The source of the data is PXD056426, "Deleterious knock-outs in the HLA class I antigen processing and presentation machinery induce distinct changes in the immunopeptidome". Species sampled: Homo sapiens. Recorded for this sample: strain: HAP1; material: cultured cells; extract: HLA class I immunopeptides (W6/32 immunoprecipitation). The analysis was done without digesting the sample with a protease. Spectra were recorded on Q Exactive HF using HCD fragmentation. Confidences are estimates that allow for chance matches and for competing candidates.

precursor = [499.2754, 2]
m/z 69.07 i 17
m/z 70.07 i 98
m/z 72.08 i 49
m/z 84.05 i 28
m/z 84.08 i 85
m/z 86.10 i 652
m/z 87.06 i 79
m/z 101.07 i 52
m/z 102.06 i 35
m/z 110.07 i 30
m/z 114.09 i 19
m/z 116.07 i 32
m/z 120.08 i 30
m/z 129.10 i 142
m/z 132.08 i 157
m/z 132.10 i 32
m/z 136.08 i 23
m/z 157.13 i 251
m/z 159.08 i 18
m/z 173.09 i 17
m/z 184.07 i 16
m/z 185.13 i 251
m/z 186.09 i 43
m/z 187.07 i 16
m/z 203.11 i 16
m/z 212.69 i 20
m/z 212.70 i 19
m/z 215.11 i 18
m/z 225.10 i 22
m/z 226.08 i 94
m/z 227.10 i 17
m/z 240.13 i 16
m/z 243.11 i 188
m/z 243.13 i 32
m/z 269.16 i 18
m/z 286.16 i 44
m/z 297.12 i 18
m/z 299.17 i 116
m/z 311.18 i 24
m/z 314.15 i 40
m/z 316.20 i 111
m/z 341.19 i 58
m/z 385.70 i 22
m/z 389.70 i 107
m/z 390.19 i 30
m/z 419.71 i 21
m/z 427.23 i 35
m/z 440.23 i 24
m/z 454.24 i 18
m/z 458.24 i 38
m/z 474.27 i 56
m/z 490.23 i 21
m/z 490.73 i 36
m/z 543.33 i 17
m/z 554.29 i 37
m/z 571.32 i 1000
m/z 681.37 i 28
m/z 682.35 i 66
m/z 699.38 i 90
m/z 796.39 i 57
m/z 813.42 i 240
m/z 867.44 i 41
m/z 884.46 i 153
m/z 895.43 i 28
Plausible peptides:
- IAGGAGPGWVL (0.90)
- LAQNISKSH (0.05)
The evidence is split between these peptides.
Modifications: none
Cleavages seen: 6 of 10
Organism: Homo sapiens
Order not fixed by the main ion series: A5-G6, G8-V10
Peak identities (first sequence):
m/z 69.07 i 17 annotation n/a
m/z 70.07 i 98 annotation imm(P)
m/z 72.08 i 49 annotation imm(V)
m/z 84.05 i 28 annotation n/a
m/z 84.08 i 85 annotation n/a
m/z 86.10 i 652 annotation imm(L/I)
m/z 87.06 i 79 annotation n/a
m/z 101.07 i 52 annotation n/a
m/z 102.06 i 35 annotation n/a
m/z 110.07 i 30 annotation n/a
m/z 114.09 i 19 annotation y1-18
m/z 116.07 i 32 annotation n/a
m/z 120.08 i 30 annotation n/a
m/z 129.10 i 142 annotation n/a
m/z 132.08 i 157 annotation n/a
m/z 132.10 i 32 annotation y1
m/z 136.08 i 23 annotation n/a
m/z 157.13 i 251 annotation a2
m/z 159.08 i 18 annotation n/a
m/z 173.09 i 17 annotation n/a
m/z 184.07 i 16 annotation n/a
m/z 185.13 i 251 annotation b2
m/z 186.09 i 43 annotation int AGG
m/z 187.07 i 16 annotation n/a
m/z 203.11 i 16 annotation n/a
m/z 212.69 i 20 annotation n/a
m/z 212.70 i 19 annotation n/a
m/z 215.11 i 18 annotation n/a
m/z 225.10 i 22 annotation n/a
m/z 226.08 i 94 annotation n/a
m/z 227.10 i 17 annotation n/a
m/z 240.13 i 16 annotation n/a
m/z 243.11 i 188 annotation int GGAG
m/z 243.13 i 32 annotation n/a
m/z 269.16 i 18 annotation n/a
m/z 286.16 i 44 annotation n/a
m/z 297.12 i 18 annotation n/a
m/z 299.17 i 116 annotation b4
m/z 311.18 i 24 annotation n/a
m/z 314.15 i 40 annotation n/a
m/z 316.20 i 111 annotation n/a
m/z 341.19 i 58 annotation n/a
m/z 385.70 i 22 annotation n/a
m/z 389.70 i 107 annotation n/a
m/z 390.19 i 30 annotation n/a
m/z 419.71 i 21 annotation n/a
m/z 427.23 i 35 annotation b6
m/z 440.23 i 24 annotation int PGWV
m/z 454.24 i 18 annotation n/a
m/z 458.24 i 38 annotation n/a
m/z 474.27 i 56 annotation y4
m/z 490.23 i 21 annotation n/a
m/z 490.73 i 36 annotation n/a
m/z 543.33 i 17 annotation n/a
m/z 554.29 i 37 annotation n/a
m/z 571.32 i 1000 annotation y5
m/z 681.37 i 28 annotation n/a
m/z 682.35 i 66 annotation n/a
m/z 699.38 i 90 annotation y7
m/z 796.39 i 57 annotation n/a
m/z 813.42 i 240 annotation y9
m/z 867.44 i 41 annotation n/a
m/z 884.46 i 153 annotation y10
m/z 895.43 i 28 annotation n/a